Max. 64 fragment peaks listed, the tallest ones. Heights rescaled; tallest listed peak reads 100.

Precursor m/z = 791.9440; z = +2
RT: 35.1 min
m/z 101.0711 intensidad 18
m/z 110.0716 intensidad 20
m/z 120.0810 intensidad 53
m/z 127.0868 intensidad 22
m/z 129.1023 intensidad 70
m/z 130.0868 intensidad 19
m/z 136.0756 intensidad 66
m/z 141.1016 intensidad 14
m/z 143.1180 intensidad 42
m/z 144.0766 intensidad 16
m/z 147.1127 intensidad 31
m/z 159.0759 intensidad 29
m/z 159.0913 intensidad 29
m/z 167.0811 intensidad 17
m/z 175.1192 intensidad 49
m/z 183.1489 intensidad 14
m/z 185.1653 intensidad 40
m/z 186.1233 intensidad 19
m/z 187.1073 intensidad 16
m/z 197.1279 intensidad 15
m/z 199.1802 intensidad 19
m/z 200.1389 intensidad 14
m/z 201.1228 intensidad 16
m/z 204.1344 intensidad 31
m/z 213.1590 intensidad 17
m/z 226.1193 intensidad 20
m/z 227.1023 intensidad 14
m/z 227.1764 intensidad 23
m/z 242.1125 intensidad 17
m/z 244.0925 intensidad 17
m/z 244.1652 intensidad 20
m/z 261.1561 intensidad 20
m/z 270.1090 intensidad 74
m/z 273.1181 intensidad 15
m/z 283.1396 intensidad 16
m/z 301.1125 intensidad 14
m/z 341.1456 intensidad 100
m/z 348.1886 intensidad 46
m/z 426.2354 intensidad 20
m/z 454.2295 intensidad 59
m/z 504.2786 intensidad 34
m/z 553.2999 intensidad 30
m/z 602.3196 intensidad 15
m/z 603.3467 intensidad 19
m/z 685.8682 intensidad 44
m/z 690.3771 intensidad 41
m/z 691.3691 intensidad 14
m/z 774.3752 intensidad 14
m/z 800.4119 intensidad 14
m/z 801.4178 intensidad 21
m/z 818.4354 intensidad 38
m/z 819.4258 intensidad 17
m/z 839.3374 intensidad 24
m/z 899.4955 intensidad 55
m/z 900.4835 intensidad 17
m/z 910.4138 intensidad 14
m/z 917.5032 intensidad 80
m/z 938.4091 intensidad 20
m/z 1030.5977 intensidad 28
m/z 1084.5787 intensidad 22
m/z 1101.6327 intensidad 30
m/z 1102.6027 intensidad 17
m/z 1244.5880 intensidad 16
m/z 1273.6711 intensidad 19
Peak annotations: y1 +K (147.11); y2 +G (204.13); y3 +G (261.16); y4 +S (348.19); y6 +GV (504.28); y7 +V (603.35); y8 +S (690.38); y9 +Q (818.44); y10 +V (917.50); y11 +I (1030.60); y12 +A (1101.63); y13 +D[+57.0215] (1273.67); y14++ +P (685.87); b2 +VL (213.16); b5 +PD[+57.0215]A (553.30); y1-H2O (129.10); y1-NH3 (130.09); y2-H2O (186.12); y2-NH3 (187.11); y9-NH3 (801.42); y10-H2O (899.50); y10-NH3 (900.48); a2 (185.17); int(PD[+57.0215]A) (341.15); int(LPD[+57.0215]A) (454.23); imm(Q) (101.07)
Best candidate: VLPD[+57.0215]AIVQSVGVSGGK
ID confidence: 0.90
Elemental formula: C69H119N19O23
Explained intensity: 52%
Bonds covered: 13 of 15
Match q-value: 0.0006
Precursor neutral mass: 1581.873 Da
Order not shown by the fragments: V1-L2, G11-V12

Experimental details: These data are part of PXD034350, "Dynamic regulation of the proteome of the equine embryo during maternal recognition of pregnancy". The sample is from Equus caballus. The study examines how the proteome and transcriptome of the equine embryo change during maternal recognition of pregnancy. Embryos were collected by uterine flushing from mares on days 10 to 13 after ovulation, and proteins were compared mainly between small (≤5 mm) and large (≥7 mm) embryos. Sample details: material: embryo (conceptus). The sample was digested using trypsin. Mass spectrometer Q Exactive HF, fragmentation HCD.